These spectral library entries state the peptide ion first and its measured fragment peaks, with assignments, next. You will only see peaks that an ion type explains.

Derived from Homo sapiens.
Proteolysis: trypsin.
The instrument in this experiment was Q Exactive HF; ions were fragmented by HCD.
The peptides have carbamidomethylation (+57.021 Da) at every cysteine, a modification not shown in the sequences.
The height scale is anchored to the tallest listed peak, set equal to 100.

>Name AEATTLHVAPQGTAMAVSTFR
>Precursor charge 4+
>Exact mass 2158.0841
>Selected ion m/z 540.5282
m/z	abundance	ion
120.081	82	immonium F
158.092	18	y_1-NH3
173.092	70	a_2
175.119	78	y_1
201.087	56	b_2
272.124	13	b_3
305.161	19	y_2-NH3
322.189	18	y_2
423.236	24	y_3
510.267	100	y_4
609.336	81	y_5
680.374	87	y_6
811.415	36	y_7
823.431	18	b_8
882.445	25	y_8
894.469	35	b_9
$$$$
Estimated confidence: 99%

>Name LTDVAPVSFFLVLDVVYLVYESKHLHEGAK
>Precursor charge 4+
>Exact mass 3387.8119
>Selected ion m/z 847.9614
m/z	abundance	ion
120.081	100	immonium F
129.103	6	y_1-H2O
136.076	20	immonium Y
169.098	6	internal AP
185.165	15	internal LV-CO
187.109	30	internal VS
187.145	23	a_2
197.129	31	b_2-H2O
213.160	17	internal LV
215.103	21	internal DV
215.139	23	b_2
233.166	6	internal FL-CO
235.109	11	internal SF
261.160	7	internal FL
266.151	6	internal PVS-H2O
275.172	14	y_3
284.161	17	internal PVS
312.155	23	b_3-H2O
314.172	13	internal DVV
316.153	16	internal TDV
328.188	25	internal VLD
330.166	40	b_3
376.224	6	internal VYL
382.178	16	internal SFF
387.187	20	y_4-NH3
404.214	19	y_4
427.256	12	internal VLDV
431.231	6	internal PVSF
441.270	6	internal LVLD
472.276	12	a_5
500.276	22	b_5
541.273	30	y_5
578.298	15	internal PVSFF
654.356	17	y_6
691.381	15	internal PVSFFL
765.407	12	b_8-H2O
791.419	33	y_7
912.492	6	b_24³⁺
919.509	12	y_8
930.495	15	b_9
1006.554	22	y_9
1050.557	13	y_18²⁺
1077.556	11	b_10
1135.587	23	y_10
1156.627	6	y_20²⁺
1298.662	49	y_11
1397.715	27	y_12
1510.793	18	y_13
1673.860	15	y_14
1772.947	11	y_15
$$$$
Estimated confidence: 99%

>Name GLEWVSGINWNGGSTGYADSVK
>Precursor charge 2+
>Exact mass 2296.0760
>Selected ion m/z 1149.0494
m/z	abundance	ion
129.102	23	y_1-H2O
130.086	21	y_1-NH3
136.076	21	immonium Y
143.118	44	a_2
147.113	29	y_1
159.092	100	immonium W
171.113	76	b_2
187.108	6	internal VS
228.134	7	internal IN
286.156	7	internal WV
288.136	16	internal EW-CO
298.118	14	internal EW-H2O
300.155	66	b_3
316.129	41	internal EW
333.213	28	y_3
448.242	31	y_4
458.240	31	a_4
486.236	44	b_4
519.277	45	y_5
557.305	21	a_5
585.302	23	b_5
672.328	7	b_6
682.332	19	y_6
729.353	7	b_7
739.359	46	y_7
840.409	39	y_8
842.436	9	b_8
927.438	23	y_9
984.462	25	y_10
1041.484	74	y_11
1138.496	21	y_12-NH3
1155.533	60	y_12
1341.608	43	y_13
1437.628	7	y_14-H2O
1438.612	22	y_14-NH3
1455.655	76	y_14
1568.720	15	y_15
1625.743	29	y_16
1695.748	9	y_17-NH3
1712.789	62	y_17
$$$$
Estimated confidence: 99%

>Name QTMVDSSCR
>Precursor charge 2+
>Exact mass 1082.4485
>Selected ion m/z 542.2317
m/z	abundance	ion
133.043	7	immonium C(cam)
158.092	8	y_1-NH3
175.119	17	y_1
202.120	13	a_2
212.103	41	b_2-H2O
213.087	7	b_2-NH3
230.114	13	b_2
318.124	15	y_2-NH3
335.150	6	y_2
343.144	13	b_3-H2O
344.129	12	b_3-NH3
346.142	4	internal MVD
405.154	9	y_3-NH3
422.183	14	y_3
442.212	9	b_4-H2O
492.187	6	y_4-NH3
509.215	100	y_4
533.230	5	precursor-H2O²⁺
557.239	9	b_5-H2O
606.235	10	y_5-H2O
607.216	6	y_5-NH3
624.243	100	y_5
723.311	63	y_6
854.351	72	y_7
955.399	13	y_8
$$$$
Estimated confidence: 99%

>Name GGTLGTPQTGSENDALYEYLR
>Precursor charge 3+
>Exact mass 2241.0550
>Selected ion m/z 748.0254
m/z	abundance	ion
136.076	35	immonium Y
158.093	5	y_1-NH3
159.077	6	internal GT
171.113	4	internal LG
175.119	32	y_1
198.087	13	b_3-H2O
198.123	5	internal PQ-CO
216.098	19	b_3
226.119	29	internal PQ
230.077	4	internal ND
249.159	8	internal LY-CO
265.117	5	internal YE-CO
271.176	7	y_2-NH3
277.155	6	internal LY
288.203	8	y_2
293.114	13	internal YE
311.171	7	b_4-H2O
327.165	9	internal TPQ
368.194	6	b_5-H2O
456.176	4	internal YEY
469.240	34	b_6-H2O
487.251	5	b_6
580.308	34	y_4
600.262	5	internal PQTGSE
743.372	100	y_5
856.456	50	y_6
927.494	29	y_7
1042.522	12	y_8
1156.570	12	y_9
1372.631	5	y_11
1530.706	16	y_13
$$$$
Estimated confidence: 99%

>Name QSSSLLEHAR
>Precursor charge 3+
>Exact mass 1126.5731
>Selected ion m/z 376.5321
m/z	abundance	ion
158.093	11	y_1-NH3
175.119	77	y_1
198.088	20	b_2-H2O
199.072	15	b_2-NH3
216.099	34	b_2
228.144	10	y_2-H2O
285.124	14	b_3-H2O
494.251	15	y_4-H2O
495.236	24	y_4-NH3
512.259	100	y_4
607.341	10	y_5-H2O
625.342	40	y_5
825.461	20	y_7
$$$$
Estimated confidence: 99%